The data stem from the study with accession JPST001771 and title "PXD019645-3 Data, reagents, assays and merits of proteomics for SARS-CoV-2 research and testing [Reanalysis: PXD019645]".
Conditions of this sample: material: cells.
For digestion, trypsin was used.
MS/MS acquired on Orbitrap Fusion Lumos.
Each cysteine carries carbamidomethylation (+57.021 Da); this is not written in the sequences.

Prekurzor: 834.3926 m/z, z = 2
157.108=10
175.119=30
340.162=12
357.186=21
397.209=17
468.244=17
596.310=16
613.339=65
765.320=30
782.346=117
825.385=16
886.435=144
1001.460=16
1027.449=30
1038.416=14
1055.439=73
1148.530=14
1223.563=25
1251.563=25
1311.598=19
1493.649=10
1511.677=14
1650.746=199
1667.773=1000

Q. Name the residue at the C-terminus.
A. R (arginine).

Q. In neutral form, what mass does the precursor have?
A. The expression (m/z − 1.00728) × 2 evaluates to 1666.771 Da.

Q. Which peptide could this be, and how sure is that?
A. RAEYFDGSEPVQNR (confidence 99%)

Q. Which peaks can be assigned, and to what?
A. 157.108 (y1-H2O); 175.119 (y1); 340.162 (b3-NH3); 357.186 (b3); 596.310 (y5-NH3); 613.339 (y5); 765.320 (b6-NH3); 782.346 (b6); 825.385 (parent-H2O(2+)); 886.435 (y8); 1001.460 (y9); 1027.449 (a9); 1038.416 (b9-NH3); 1055.439 (b9); 1148.530 (y10); 1223.563 (a11); 1251.563 (b11); 1311.598 (y11); 1493.649 (b13); 1511.677 (y13); 1667.773 (parent)